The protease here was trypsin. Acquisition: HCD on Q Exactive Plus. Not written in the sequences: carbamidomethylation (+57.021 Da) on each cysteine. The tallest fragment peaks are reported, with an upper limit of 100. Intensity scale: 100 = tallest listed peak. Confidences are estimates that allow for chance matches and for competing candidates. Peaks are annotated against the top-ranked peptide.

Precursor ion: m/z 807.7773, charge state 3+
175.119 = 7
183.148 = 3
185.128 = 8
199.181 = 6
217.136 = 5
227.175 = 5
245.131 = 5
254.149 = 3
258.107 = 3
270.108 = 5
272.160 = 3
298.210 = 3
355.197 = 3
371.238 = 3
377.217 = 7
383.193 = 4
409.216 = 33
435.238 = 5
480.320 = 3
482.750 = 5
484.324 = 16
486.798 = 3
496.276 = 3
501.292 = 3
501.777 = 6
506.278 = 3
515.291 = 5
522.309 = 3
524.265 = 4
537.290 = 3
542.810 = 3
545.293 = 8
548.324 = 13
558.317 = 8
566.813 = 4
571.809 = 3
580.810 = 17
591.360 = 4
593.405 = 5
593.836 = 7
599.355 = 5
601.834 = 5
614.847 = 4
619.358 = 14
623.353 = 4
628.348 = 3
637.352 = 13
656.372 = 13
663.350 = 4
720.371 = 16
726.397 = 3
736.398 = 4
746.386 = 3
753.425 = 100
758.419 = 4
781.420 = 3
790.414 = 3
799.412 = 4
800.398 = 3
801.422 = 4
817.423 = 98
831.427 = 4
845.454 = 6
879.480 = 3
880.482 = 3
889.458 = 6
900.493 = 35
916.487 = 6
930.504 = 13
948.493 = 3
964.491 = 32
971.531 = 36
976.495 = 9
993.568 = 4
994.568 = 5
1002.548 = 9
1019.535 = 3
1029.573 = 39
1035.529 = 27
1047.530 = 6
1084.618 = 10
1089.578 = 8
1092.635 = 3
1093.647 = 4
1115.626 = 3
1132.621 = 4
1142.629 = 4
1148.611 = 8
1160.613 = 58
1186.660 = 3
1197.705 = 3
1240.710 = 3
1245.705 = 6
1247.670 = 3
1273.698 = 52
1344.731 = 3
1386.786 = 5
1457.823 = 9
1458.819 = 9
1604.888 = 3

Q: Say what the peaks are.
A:
ion	m/z
y1	175.12
b2	185.13
LI-CO internal	199.18
ML-CO internal	217.14
LI internal	227.18
ML internal	245.13
b3-H2O	254.15
PGD internal	270.11
b3	272.16
LIA internal	298.21
y3-CH4SO	371.24
y7-CH4SO++	377.22
PGDI internal	383.19
y7++	409.22
y3	435.24
y8++	482.75
y4-CH4SO	484.32
PGDIL internal	496.28
b10++	515.29
y4	548.32
b11-H2O++	571.81
b11++	580.81
a6	591.36
y5-CH4SO	599.36
b6	619.36
b12-H2O++	628.35
b12++	637.35
y6-CH4SO	656.37
y5	663.35
y6	720.37
y7-CH4SO	753.43
y7-H2O	799.41
y7-NH3	800.40
y7	817.42
y8-CH4SO	900.49
b9	930.50
y8	964.49
y9-CH4SO	971.53
b10	1029.57
y9	1035.53
y10-CH4SO	1084.62
a11	1132.62
y10	1148.61
b11	1160.61
y11-CH4SO	1197.71
a12	1245.71
b12	1273.70
b13	1386.79
b14	1457.82
b14 M+1	1458.82
b15	1604.89

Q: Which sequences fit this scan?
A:
1. LASPIHPDVVMLIAFPGDILM(ox)R	good